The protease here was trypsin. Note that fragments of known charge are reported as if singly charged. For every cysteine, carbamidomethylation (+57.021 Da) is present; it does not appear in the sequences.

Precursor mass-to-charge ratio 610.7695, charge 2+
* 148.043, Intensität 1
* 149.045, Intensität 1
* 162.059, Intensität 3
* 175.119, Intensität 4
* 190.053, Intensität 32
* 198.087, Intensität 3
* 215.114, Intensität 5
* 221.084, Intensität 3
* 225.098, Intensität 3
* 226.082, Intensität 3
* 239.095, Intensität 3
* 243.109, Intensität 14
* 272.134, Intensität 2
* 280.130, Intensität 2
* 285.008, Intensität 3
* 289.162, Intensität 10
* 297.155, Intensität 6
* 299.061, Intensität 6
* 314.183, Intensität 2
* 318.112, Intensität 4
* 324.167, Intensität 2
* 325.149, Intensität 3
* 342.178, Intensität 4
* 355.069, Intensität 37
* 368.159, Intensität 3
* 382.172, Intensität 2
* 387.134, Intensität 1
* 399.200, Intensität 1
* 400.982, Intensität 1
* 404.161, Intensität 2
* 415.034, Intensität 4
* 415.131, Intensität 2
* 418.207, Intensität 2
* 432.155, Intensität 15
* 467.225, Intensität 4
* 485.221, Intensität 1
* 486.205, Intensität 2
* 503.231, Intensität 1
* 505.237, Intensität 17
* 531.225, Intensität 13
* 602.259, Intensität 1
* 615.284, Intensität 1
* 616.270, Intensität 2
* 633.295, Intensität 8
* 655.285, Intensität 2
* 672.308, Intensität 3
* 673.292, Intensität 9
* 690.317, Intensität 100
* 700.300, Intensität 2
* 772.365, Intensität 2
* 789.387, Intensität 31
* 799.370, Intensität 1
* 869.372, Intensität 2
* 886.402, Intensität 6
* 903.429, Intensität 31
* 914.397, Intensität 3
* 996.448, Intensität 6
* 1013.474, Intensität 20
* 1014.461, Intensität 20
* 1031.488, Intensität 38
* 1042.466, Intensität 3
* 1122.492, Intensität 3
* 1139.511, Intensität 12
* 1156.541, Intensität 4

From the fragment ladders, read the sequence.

The neutral mass is 1219.524 Da for the 2+ precursor at m/z 610.7695.

Starting from water plus a proton (19.018), the y series reads from the C-terminus:
y1 175.119: +156.101 = R
y2 289.162: +114.043 = N
y3 418.207: +129.045 = E
y4 505.237: +87.030 = S
y5 633.295: +128.058 = Q
y6 690.317: +57.022 = G
y7 789.387: +99.070 = V
y8 903.429: +114.042 = N
y9 1031.488: +128.059 = Q
MH+ minus the last y ion: 189.04 = M(+15.99) with the terminal +42.01

The b-ion series, read from the N-terminus, with a start of 1.007 (one proton):
b1 190.053: +189.046 = M(+15.99) with the terminal +42.01
b2 318.112: +128.059 = Q
b3 432.155: +114.043 = N
b4 531.225: +99.070 = V

Record: peptide [Acetyl]-M[Oxidation]QNVGQSENR, matched; mass 1219.525 Da, calculated.

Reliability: very strong
Explained peaks: 175.12 is y1, 289.16 is y2, 418.21 is y3, 505.24 is y4, 633.30 is y5, 690.32 is y6, 789.39 is y7, 903.43 is y8, 1031.49 is y9, 190.05 is b1, 318.11 is b2, 432.16 is b3, 531.23 is b4, 272.13 is y2-NH3, 615.28 is y5-H2O, 616.27 is y5-NH3, 672.31 is y6-H2O, 673.29 is y6-NH3, 772.37 is y7-NH3, 886.40 is y8-NH3, 1013.47 is y9-H2O, 1014.46 is y9-NH3, 368.16 is b3-CH4SO, 415.13 is b3-NH3, 467.23 is b4-CH4SO, 162.06 is a1, 404.16 is a3, 503.23 is a4, 602.26 is p-NH3^2, 215.11 is QN-CO internal, 243.11 is QN internal, 342.18 is QNV internal, 399.20 is QNVG internal